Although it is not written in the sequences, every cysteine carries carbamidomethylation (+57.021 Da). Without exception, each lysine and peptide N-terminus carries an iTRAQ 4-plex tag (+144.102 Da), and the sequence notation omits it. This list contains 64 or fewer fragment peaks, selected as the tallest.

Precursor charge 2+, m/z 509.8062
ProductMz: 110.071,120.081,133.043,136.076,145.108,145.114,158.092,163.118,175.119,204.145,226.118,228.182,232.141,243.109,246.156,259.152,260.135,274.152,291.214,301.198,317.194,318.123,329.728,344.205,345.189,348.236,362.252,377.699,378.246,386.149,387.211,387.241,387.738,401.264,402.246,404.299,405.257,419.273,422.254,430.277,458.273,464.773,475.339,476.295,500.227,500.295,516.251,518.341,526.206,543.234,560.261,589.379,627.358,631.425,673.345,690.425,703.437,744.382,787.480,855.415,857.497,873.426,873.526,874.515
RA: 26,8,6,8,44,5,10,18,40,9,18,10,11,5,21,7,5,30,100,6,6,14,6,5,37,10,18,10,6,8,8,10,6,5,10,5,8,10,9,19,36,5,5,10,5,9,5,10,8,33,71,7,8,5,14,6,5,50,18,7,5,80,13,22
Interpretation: SPTNLAK (highly likely)
Mods: only the fixed ones; Share of listed intensity explained: 23%; Bond coverage: 6 of 6; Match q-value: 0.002; Order taken from the database: none
Peaks accounted for:
291.214  y1+
145.108  tag ion
362.252  y2+
787.480  y6+
232.141  b1+
402.246  a3+
204.145  a1+
589.379  y4+
690.425  y5+
301.198  a2+
475.339  y3+

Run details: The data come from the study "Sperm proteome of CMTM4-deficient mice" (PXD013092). Sampled organism(s): Mus musculus. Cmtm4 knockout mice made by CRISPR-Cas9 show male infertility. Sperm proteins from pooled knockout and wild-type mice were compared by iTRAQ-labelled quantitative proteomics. Recorded for this sample: material: sperm; itraq mix: Cmtm4 knockout and wild type. The digestion used trypsin. Instrument | Q Exactive.